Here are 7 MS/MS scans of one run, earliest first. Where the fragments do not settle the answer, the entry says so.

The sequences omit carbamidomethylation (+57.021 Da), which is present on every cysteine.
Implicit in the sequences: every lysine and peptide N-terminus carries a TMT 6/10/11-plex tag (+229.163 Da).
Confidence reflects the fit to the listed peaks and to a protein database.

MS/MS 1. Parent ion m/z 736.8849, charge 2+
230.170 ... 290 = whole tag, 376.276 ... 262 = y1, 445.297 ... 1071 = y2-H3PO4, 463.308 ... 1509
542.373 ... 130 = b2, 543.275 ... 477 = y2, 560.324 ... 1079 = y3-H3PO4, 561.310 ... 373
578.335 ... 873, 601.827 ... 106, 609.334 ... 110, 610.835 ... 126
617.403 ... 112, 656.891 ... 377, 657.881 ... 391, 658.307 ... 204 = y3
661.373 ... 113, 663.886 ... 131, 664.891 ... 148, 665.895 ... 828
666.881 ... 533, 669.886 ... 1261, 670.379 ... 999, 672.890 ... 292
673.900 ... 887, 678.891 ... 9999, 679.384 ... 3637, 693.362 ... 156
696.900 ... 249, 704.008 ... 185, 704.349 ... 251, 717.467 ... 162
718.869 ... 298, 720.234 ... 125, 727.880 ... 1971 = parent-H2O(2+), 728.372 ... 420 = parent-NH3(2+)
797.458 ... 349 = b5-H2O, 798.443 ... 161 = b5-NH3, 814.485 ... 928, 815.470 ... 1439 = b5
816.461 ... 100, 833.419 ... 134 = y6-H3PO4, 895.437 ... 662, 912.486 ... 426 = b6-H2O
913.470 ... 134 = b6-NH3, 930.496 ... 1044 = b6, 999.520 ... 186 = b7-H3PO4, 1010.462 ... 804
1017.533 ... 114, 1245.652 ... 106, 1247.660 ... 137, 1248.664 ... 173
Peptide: RRGTDDS[Phospho]K
ID confidence: low, 55%
Other contenders: RRGT[Phospho]DDSK - low, 40%
Positional isomers that this scan does not fully resolve.
Protein's organism: Plasmodium falciparum

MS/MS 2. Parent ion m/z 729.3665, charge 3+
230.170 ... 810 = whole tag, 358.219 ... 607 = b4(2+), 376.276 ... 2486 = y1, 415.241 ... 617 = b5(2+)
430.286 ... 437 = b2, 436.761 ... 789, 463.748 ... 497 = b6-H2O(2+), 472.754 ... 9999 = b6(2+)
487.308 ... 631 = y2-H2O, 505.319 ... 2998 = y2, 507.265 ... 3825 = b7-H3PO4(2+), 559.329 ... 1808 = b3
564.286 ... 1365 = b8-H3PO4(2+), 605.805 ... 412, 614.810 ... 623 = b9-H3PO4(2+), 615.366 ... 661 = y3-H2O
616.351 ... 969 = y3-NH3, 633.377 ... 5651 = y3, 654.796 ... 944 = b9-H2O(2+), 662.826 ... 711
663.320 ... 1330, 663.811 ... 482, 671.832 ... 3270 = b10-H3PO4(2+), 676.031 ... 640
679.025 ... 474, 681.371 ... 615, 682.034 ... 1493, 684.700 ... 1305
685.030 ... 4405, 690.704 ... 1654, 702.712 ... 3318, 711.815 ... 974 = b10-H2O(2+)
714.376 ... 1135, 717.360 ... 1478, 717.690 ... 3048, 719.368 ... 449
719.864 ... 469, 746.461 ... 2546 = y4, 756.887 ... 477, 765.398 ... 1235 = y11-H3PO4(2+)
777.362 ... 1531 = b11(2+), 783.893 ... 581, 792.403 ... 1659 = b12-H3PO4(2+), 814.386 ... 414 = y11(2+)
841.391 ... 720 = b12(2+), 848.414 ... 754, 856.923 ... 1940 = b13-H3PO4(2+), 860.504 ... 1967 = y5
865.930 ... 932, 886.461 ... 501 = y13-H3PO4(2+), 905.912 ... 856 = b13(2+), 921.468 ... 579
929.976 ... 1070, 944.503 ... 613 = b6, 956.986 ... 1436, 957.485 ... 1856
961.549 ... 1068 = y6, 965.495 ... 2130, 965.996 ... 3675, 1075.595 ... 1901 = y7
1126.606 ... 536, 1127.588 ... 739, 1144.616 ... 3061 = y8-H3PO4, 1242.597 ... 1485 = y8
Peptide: SLERNDS[Phospho]NTNIQEK
ID confidence: high, 99%
Protein's organism: Plasmodium falciparum
Stretches of unproven order: S1-L2

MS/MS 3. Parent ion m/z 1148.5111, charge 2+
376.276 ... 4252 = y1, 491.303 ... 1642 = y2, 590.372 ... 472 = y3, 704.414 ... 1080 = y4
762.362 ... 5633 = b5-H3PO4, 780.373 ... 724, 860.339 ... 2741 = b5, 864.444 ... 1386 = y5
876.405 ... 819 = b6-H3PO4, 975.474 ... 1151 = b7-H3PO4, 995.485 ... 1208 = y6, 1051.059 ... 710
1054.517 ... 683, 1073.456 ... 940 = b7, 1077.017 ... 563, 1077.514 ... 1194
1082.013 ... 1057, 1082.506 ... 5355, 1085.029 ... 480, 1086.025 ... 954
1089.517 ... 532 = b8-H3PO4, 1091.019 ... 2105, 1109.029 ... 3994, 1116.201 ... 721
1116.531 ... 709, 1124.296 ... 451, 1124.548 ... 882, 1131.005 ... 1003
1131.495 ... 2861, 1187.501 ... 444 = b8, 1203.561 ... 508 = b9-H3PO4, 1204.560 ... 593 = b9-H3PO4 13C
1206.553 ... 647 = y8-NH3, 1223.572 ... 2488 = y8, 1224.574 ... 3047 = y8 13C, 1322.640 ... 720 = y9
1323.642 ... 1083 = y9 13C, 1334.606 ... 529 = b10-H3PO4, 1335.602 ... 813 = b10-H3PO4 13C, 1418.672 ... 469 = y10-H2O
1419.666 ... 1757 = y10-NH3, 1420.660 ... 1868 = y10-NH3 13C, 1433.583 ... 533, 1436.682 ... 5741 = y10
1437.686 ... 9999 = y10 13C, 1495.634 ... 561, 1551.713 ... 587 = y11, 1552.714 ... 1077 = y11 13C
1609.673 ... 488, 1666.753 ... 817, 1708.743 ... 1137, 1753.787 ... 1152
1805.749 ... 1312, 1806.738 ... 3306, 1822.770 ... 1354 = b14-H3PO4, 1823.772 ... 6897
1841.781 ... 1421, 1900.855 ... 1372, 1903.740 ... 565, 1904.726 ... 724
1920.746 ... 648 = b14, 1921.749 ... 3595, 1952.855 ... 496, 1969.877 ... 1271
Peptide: S[Phospho]FSNDNVNNMCNVDK
ID confidence: low, 55%
Other contenders: SFS[Phospho]NDNVNNMCNVDK - low, 45%
Positional isomers that this scan does not fully resolve.
Protein's organism: Plasmodium falciparum

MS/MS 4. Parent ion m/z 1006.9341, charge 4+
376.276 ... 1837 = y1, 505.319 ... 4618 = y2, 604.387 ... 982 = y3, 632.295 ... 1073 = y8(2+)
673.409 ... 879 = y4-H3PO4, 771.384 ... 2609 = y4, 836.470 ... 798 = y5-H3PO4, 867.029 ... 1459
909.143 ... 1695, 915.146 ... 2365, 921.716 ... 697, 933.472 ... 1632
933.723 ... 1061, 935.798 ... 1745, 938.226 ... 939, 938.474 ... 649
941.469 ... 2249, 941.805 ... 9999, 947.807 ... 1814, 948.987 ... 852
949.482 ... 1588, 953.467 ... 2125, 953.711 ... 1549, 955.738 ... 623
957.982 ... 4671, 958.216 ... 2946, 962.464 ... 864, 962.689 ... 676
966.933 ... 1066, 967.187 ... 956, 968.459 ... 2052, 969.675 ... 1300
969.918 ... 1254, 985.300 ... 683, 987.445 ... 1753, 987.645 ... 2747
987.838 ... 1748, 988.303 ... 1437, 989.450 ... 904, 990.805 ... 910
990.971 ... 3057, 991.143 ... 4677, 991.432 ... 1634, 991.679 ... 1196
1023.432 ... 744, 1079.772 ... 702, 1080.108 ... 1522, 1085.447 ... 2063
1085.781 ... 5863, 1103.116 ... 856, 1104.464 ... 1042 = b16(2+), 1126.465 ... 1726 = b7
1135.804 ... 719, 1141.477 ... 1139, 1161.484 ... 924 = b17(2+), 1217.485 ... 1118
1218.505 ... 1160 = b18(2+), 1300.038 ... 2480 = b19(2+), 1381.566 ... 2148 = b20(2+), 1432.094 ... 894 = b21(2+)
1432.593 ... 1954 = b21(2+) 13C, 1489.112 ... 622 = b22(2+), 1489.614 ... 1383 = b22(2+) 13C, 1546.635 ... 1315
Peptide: DNENM[Oxidation]YNPNDIHNNNYNNYYTNNYS[Phospho]VEK
ID confidence: fairly high, 90%
Protein's organism: Plasmodium falciparum
Stretches of unproven order: D1-N7, P8-Y16, N23-Y24

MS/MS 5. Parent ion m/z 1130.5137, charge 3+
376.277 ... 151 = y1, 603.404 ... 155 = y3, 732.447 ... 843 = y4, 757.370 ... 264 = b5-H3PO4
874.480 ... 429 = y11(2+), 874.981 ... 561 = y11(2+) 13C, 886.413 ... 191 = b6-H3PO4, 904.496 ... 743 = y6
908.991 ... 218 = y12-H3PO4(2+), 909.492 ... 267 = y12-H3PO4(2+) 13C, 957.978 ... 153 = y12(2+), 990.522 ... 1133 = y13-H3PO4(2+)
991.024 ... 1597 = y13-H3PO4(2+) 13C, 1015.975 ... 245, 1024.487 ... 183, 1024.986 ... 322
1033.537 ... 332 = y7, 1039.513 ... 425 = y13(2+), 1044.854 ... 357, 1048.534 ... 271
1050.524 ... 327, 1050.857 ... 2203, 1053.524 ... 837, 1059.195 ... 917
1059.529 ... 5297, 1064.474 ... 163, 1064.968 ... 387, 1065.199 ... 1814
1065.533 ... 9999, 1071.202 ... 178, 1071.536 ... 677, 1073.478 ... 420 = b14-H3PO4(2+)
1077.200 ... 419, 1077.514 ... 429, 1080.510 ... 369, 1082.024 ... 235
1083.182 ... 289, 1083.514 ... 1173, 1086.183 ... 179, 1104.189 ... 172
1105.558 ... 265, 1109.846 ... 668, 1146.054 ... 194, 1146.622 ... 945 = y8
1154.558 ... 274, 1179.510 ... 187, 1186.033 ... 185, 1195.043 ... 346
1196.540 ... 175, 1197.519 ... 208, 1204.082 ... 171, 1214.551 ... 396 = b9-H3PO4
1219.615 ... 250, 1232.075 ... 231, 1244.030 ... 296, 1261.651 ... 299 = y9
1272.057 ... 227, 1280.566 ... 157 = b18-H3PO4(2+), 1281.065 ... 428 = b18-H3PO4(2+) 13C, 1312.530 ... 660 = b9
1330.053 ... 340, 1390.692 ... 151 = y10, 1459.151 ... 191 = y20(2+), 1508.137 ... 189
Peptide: NENTS[Phospho]EVNDYS[Phospho]KEDIEGDENLK
ID confidence: medium, 75%
Other contenders: NENT[Phospho]SEVNDYS[Phospho]KEDIEGDENLK - very low, 25%
Positional isomers that this scan does not fully resolve.
Protein's organism: Plasmodium falciparum

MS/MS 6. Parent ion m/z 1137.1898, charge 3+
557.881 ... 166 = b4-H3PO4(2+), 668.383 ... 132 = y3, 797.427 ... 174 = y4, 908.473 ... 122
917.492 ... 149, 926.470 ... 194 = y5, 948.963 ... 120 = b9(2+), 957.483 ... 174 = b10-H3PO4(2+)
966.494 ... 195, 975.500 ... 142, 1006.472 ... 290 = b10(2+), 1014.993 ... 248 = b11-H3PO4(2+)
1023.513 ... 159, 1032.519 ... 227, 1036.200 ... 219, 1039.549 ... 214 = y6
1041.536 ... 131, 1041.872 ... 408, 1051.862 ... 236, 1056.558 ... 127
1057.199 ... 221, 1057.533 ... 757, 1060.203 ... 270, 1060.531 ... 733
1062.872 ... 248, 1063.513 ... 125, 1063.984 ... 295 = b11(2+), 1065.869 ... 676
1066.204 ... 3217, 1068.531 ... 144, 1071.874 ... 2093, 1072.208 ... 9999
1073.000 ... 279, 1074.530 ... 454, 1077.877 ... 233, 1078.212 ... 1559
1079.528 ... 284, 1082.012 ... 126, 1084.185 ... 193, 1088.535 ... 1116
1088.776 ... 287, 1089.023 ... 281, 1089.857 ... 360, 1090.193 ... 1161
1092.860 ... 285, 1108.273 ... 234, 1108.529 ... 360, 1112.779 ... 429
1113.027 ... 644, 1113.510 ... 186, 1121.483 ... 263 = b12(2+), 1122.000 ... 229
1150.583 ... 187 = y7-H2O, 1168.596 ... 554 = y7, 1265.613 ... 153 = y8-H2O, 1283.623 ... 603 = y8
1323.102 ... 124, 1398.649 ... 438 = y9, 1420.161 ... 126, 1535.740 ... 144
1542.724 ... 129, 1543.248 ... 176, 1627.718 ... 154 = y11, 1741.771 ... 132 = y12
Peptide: KKTS[Phospho]CS[Phospho]ENNDDDEIEEYEK
ID confidence: medium, 65%
Other contenders: KKT[Phospho]SCS[Phospho]ENNDDDEIEEYEK - very low, 20%
Positional isomers that this scan does not fully resolve.
Protein's organism: Plasmodium falciparum

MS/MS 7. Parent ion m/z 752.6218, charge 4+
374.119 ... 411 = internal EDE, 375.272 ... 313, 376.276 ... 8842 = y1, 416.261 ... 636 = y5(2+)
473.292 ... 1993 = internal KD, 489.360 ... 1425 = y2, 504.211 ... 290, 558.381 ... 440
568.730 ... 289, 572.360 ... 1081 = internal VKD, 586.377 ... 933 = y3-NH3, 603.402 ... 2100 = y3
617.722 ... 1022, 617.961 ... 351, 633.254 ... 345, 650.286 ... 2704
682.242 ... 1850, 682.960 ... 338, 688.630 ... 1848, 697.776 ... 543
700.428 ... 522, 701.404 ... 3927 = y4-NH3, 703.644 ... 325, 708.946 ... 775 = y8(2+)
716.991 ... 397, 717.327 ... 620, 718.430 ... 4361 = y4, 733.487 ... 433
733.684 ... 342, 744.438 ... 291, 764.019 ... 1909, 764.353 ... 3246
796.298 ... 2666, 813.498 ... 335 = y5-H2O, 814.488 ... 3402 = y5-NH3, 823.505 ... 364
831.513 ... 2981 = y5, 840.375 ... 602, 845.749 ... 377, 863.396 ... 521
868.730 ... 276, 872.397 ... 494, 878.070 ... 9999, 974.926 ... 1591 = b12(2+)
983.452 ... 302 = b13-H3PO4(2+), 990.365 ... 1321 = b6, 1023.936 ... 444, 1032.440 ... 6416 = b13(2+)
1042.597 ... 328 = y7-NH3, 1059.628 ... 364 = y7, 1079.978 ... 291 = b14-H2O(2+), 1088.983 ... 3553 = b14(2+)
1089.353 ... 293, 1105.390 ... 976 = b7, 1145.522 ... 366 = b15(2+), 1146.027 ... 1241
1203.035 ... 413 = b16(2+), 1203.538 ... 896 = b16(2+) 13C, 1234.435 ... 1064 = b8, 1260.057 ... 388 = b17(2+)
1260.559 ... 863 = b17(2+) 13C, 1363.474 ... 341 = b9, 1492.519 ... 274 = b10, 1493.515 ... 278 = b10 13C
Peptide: GYS[Phospho]EDEDEEEVKDIIDNLK
ID confidence: fairly high, 85%
Other contenders: GY[Phospho]SEDEDEEEVKDIIDNLK - very low, 15%
Positional isomers that this scan does not fully resolve.
Protein's organism: Plasmodium falciparum
Stretches of unproven order: G1-E6

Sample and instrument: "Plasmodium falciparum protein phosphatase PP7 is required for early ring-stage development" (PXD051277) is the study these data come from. The sample was taken from Plasmodium falciparum 3D7. The sample: strain: 3D7 DiCre PP7-HA:loxP; material: schizonts (saponin-lysed parasite pellet); medium: RPMI 1640 with Albumax II in human erythrocytes; extract: SMOAC phosphopeptide enrichment, basic reversed-phase fractionation; tmt channels: vehicle (DMSO) vs rapamycin-induced PP7 disruption, 5 each; fraction: fraction 4. For digestion, trypsin was used. Fragmentation: CID; instrument: Orbitrap Eclipse.